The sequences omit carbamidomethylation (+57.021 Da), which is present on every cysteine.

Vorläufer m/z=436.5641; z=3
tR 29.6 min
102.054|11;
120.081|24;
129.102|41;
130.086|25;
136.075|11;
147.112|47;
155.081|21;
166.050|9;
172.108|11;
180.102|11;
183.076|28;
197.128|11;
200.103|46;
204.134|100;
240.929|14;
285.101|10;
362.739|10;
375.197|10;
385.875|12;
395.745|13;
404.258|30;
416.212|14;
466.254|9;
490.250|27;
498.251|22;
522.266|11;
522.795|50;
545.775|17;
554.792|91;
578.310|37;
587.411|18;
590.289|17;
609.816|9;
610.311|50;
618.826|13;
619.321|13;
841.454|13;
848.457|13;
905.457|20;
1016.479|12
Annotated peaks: 147.112 [y1 +K], 204.134 [y2 +G], 416.212 [y4 +PD], 848.457 [y7 +LRY], 498.251 [y8²⁺ +M(+15.99)], 554.792 [y9²⁺ +L], 618.826 [y10²⁺ +Q], 200.103 [b2 +AQ], 129.102 [y1-H2O], 130.086 [y1-NH3], 466.254 [y8-CH4SO²⁺], 522.795 [y9-CH4SO²⁺], 609.816 [y10-H2O²⁺], 610.311 [y10-NH3²⁺], 183.076 [b2-NH3], 172.108 [a2], 136.075 [immonium Y]
Proposed sequence: AQLM(+15.99)LRYPDGK
Confidence: 99%
PTMs: oxidation on M4
Mass error: +0.1 ppm
Share of listed intensity explained: 61%
Bond coverage: 7 of 10
Protein match: UBX domain-containing protein 7 (UBXN7, O94888)
Location: 413-423
Observed mass: 1306.670 Da
Residues the ladder does not order: L5-Y7, P8-D9

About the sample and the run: Source organism: Homo sapiens. Digested with trypsin. The fragmentation method was HCD.